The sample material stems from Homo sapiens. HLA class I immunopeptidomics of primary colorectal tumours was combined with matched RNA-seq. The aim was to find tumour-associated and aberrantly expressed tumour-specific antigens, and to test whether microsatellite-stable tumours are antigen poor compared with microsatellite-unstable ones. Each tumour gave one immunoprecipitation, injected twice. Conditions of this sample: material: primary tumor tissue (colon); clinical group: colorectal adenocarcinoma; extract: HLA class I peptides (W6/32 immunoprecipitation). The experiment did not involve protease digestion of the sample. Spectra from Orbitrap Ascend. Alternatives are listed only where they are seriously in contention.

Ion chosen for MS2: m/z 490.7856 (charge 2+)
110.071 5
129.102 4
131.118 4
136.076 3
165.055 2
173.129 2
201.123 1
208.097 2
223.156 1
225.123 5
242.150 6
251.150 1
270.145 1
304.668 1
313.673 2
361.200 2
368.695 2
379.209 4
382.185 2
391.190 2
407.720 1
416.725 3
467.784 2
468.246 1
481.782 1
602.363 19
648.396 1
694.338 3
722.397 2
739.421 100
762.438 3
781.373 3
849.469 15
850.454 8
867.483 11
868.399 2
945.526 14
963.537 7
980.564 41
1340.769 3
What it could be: {"LQHIRNSL": 0.99}
Formula: C42H73N15O12; Intensity explained: 79%; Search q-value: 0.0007; Residues the ladder does not order: I4-R5
Ion assignments:
| m/z | ion |
|---|---|
| 739.42 | y6 |
| 980.56 | precursor |
| 602.36 | y5 |
| 849.47 | b7 |
| 867.48 | y7 |
| 850.45 | y7-NH3 |
| 242.15 | b2 |
| 110.07 | H immonium |
| 225.12 | b2-NH3 |
| 379.21 | b3 |
| 416.73 | b7-NH3 2+ |
| 762.44 | b6 |
| 722.40 | y6-NH3 |
| 361.20 | b3-H2O |
| 481.78 | precursor-H2O 2+ |
| 223.16 | internal HI-CO |
| 201.12 | y2-H2O |
| 648.40 | b5 |
| 251.15 | internal HI |